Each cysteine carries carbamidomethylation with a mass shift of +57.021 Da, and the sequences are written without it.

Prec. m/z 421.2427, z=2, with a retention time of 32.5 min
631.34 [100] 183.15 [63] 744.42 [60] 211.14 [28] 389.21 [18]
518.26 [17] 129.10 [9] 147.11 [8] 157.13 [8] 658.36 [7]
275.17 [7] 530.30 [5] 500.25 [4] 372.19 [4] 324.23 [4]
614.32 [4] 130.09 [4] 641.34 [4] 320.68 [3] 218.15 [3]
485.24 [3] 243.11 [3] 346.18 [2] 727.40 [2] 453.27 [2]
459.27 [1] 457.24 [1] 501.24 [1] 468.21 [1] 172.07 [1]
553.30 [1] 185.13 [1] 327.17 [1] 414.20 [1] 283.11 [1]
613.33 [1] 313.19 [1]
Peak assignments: 147.11: y1 +K; 218.15: y2 +A; 275.17: y3 +G; 389.21: y4 +N; 518.26: y5 +E; 631.34: y6 +L; 744.42: y7 +L; 211.14: b2 +PL; 324.23: b3 +L; 453.27: b4 +E; 129.10: y1-18; 130.09: y1-17; 372.19: y4-17; 500.25: y5-18; 501.24: y5-17; 613.33: y6-18; 614.32: y6-17; 727.40: y7-17; 183.15: a2; 172.07: int. NG; 243.11: int. NGA; 414.20: int. LENG
Assignment: PLLENGAK
Reliability: very strong, 99%
Chemical formula: C37H64N10O12; Calculated mass: 840.4705 Da; Precursor mass error: +0.4 ppm; Explained intensity: 89%; Source protein: NUAK family SNF1-like kinase 2 (NUAK2, Q9H093); Protein positions: 342-349; Species: Homo sapiens; Observed mass: 840.471 Da; Order taken from the database: none

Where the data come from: Sample: Homo sapiens. Proteolytic enzyme: trypsin. Peptides were fragmented with HCD.